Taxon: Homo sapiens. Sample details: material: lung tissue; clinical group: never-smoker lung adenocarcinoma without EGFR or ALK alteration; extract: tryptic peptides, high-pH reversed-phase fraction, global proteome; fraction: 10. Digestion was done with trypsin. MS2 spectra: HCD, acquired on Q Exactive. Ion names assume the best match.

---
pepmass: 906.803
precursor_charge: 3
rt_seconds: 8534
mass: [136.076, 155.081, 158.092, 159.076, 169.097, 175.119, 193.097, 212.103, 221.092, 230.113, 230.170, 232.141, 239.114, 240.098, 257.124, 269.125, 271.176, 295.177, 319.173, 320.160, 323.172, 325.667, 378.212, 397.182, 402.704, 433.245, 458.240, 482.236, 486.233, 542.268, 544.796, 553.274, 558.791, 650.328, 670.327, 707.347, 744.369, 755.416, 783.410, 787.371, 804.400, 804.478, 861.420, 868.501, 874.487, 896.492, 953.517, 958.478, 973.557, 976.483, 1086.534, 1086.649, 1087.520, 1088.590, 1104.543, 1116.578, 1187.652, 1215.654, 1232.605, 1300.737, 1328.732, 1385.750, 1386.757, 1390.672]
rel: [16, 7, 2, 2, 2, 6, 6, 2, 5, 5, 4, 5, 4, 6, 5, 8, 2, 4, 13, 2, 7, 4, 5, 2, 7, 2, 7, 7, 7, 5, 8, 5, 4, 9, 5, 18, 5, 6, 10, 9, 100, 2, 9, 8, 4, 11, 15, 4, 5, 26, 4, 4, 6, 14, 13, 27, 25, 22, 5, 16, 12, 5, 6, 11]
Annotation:
m/z 175.12: y1
m/z 232.14: y2
m/z 319.17: y3
m/z 482.24: y4
m/z 553.27: y5
m/z 650.33: y6
m/z 325.67: y6^2
m/z 707.35: y7
m/z 804.40: y8
m/z 402.70: y8^2
m/z 976.48: y10
m/z 1104.54: y11
m/z 1232.61: y12
m/z 1390.67: y14
m/z 542.27: b5
m/z 670.33: b6
m/z 783.41: b7
m/z 896.49: b8
m/z 953.52: b9
m/z 1116.58: b10
m/z 558.79: b10^2
m/z 1215.65: b11
m/z 1328.73: b12
m/z 1385.75: b13
m/z 158.09: y1-NH3
m/z 787.37: y8-NH3
m/z 958.48: y10-H2O
m/z 1086.53: y11-H2O
m/z 1087.52: y11-NH3
m/z 755.42: a7
m/z 868.50: a8
m/z 1088.59: a10
m/z 1187.65: a11
m/z 1300.74: a12
m/z 155.08: int(PG)
m/z 159.08: int(GT)
m/z 169.10: int(PA)
m/z 193.10: int(GY-CO)
m/z 212.10: int(TQ-H2O)
m/z 221.09: int(GY)
m/z 230.11: int(TQ)
m/z 257.12: int(QQ)
m/z 320.16: int(GYV)
m/z 323.17: int(PGPA)
m/z 433.25: int(IGYV)
m/z 486.23: int(PGPAY)
m/z 136.08: imm(Y)
m/z 1386.76: b13+i
Match: VDGNRQIIGYVIGTQQATPGPAYSGR 99%
Modified residues: none | Formula: C118H188N36O38 | Intensity explained: 87% | Cleavages seen: 20 of 25 | From protein: Cell adhesion molecule CEACAM5 (CEACAM5, P06731) | Location: 73-98 | Species: Homo sapiens | Measured neutral mass: 2717.387 Da | Order taken from the database: V1-R5, A17-T18